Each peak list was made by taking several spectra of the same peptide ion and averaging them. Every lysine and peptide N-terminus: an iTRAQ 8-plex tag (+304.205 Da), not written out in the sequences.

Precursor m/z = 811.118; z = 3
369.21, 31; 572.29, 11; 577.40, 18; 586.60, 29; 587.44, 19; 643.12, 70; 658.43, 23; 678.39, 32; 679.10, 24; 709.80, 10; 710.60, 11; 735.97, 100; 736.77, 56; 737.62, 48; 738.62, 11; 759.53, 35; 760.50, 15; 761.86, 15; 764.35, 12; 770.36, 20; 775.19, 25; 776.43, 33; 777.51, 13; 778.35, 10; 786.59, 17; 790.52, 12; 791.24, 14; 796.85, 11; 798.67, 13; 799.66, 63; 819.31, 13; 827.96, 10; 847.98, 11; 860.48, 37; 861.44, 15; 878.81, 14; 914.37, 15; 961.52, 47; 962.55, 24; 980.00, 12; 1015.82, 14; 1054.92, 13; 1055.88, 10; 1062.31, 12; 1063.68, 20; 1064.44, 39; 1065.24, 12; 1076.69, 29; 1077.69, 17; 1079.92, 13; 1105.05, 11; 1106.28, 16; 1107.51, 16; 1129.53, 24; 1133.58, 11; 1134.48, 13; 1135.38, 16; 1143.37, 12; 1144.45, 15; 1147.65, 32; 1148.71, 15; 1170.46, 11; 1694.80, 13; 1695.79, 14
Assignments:
735.97	b8++
643.12	b6++
799.66	y15++
961.52	y9+
860.48	y8+
759.53	y7+
1147.65	y11+
678.39	b7++
369.21	b1++
1076.69	y10+
586.60	b5++
962.55	y9+ isotope
1129.53	b16++
658.43	y6+
587.44	y5+
1077.69	y10+ isotope
786.59	b9++
1148.71	y11+ isotope
861.44	y8+ isotope
760.50	y7+ isotope
878.81	b11-H2O++
1695.79	y16+ isotope
1015.82	b14++
1694.80	y16+
1079.92	b15++
790.52	y15-H2O++
980.00	b13++
847.98	y16++
Peptide matches:
- KPSSYIADTTTANAQVR (prob. 0.99)
Modified residues: only the fixed ones; Formula: C91[13C]14H175N29[15N]2O34; Explained intensity: 56%; Bonds covered: 14 of 16; Taxon: Arabidopsis thaliana

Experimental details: Biological source: Arabidopsis thaliana. The peptide ions were fragmented by CID. MS2 resolution: low (0.5 m/z tolerance).